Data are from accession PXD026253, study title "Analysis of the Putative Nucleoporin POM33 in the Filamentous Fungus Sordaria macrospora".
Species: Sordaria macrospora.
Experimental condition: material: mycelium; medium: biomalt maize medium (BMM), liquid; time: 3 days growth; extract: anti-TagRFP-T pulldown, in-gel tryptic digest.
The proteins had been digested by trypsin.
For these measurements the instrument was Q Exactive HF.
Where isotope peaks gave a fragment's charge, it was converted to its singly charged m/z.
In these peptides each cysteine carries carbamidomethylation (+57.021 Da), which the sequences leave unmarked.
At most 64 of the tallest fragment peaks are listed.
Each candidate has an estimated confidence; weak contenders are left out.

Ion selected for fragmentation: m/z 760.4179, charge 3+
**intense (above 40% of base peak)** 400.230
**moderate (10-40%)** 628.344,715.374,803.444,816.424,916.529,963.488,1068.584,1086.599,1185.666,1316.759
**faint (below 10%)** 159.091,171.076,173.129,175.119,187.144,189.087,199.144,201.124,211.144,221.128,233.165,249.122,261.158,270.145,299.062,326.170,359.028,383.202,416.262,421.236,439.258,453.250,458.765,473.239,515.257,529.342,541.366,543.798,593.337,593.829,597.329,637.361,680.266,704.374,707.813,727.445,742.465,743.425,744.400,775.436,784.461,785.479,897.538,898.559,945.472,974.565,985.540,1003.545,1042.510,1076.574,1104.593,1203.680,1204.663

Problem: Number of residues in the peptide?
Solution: Residue count: 21.

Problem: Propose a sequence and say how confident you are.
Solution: [-17.0265]-QITLQHVLSTVIFTSIDPGAR (very high)

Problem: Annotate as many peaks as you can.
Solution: 171.08 internal-ST-H2O, 173.13 internal-LS-CO, 175.12 y1, 189.09 internal-ST, 201.12 internal-LS, 233.17 internal-IF-CO, 249.12 y5-H2O 2+, 261.16 internal-IF, 326.17 b3, 383.20 y4-NH3, 400.23 y4, 439.26 b4, 458.77 b8 2+, 473.24 y9-H2O 2+, 515.26 y5, 543.80 b10-H2O 2+, 593.34 b11-H2O 2+, 593.83 b11-NH3 2+, 628.34 y6, 704.37 b6, 715.37 y7, 803.44 b7, 816.42 y8, 916.53 b8, 945.47 y9-H2O, 963.49 y9, 985.54 b9-H2O, 1003.55 b9, 1076.57 y10, 1086.60 b10-H2O, 1104.59 b10, 1185.67 b11-H2O, 1203.68 b11, 1316.76 b12

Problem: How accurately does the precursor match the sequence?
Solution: The calculated value is m/z 760.4180, and the resulting error is -0.1 ppm.

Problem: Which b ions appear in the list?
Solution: b3, b4, b6, b7, b8, b9, b10, b11 and b12.

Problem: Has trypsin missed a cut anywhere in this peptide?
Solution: None.